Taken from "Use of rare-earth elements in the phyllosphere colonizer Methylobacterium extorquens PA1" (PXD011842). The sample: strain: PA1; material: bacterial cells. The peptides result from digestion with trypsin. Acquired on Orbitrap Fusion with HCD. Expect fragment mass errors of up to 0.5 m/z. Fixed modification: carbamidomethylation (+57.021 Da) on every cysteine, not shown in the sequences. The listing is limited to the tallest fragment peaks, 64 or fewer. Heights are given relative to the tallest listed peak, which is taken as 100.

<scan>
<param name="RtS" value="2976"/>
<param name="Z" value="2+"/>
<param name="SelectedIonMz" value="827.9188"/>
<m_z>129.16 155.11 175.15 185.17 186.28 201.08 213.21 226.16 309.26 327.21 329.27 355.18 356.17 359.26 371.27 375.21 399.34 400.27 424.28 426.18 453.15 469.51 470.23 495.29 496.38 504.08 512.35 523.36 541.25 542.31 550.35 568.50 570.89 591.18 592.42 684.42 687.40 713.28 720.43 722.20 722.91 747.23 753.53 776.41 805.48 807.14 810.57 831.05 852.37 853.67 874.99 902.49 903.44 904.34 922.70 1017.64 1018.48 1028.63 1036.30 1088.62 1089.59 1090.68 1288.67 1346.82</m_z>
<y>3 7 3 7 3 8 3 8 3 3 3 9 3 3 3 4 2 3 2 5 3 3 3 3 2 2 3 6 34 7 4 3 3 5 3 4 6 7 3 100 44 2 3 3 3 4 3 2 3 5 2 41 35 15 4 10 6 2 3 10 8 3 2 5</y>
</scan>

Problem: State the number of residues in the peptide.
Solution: 16 residues.

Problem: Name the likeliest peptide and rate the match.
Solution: LVPGAEADPTLSEAER 99%

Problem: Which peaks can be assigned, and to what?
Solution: y1 (175.15), y3 (375.21), y5 (591.18), y7 (805.48), y8 (902.49), y9 (1017.64), y10 (1088.62), y12 (1288.67), y14(2+) (722.20), b2 (213.21), b8 (753.53), y6-NH3 (687.40), a2 (185.17), y9 13C (1018.48), y10 13C (1089.59)

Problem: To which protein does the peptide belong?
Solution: DNA polymerase III subunit gamma/tau (dnaX, A0AAX3WK65), residues 329 to 344.

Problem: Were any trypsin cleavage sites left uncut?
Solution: Zero missed sites.